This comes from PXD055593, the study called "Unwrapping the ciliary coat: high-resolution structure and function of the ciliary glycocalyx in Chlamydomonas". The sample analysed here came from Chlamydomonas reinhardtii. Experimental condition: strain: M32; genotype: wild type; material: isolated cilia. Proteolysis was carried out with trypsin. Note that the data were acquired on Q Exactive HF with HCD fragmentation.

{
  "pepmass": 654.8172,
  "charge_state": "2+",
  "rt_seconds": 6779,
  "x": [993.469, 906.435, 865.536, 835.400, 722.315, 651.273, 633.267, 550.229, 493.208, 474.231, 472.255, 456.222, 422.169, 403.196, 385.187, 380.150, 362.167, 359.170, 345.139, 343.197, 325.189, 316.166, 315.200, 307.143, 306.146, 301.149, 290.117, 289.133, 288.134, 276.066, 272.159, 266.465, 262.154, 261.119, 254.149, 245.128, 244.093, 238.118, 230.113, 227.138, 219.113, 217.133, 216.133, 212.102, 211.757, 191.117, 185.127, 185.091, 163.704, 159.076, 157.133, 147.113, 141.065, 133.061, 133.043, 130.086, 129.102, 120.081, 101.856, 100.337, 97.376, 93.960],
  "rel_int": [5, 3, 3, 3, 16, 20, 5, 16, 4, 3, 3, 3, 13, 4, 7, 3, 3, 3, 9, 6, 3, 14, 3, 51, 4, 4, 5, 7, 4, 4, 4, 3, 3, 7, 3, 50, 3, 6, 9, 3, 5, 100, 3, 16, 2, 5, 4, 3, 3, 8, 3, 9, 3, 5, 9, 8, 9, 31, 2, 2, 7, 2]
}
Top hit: PFASALATGADC[+57.0215]K
Confidence: confident
Modifications: carbamidomethylation on C12 | Precursor error: +1.4 ppm | Explained intensity: 87% | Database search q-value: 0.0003 | Observed mass: 1307.620 Da
Peak assignments:
y1+ +K	147.113
y2+ +C[+57.0215]	307.143
y3+ +D	422.169
y4+ +A	493.208
y5+ +G	550.229
y6+ +T	651.273
y7+ +A	722.315
y8+ +L	835.400
y9+ +A	906.435
y10+ +S	993.469
b2+ +PF	245.128
b3+ +A	316.166
b4+ +S	403.196
b5+ +A	474.231
y1-H2O+	129.102
y1-NH3+	130.086
y2-H2O+	289.133
y2-NH3+	290.117
y6-H2O+	633.267
b4-H2O+	385.187
b5-H2O+	456.222
a2+	217.133
int AS-H2O	141.065
int AL-CO	157.133
int AS	159.076
int AL	185.127
int FA-CO	191.117
int ASA-H2O	212.102
int FA	219.113
int ASA	230.113
int GAD	244.093
int SAL-H2O	254.149
int SAL	272.159
int DC[+57.0215]	276.066
int FAS-H2O	288.134
int ATGA	301.149
int FAS	306.146
int ASAL	343.197
int TGAD	345.139
immonium F	120.081
immonium C(cam)	133.043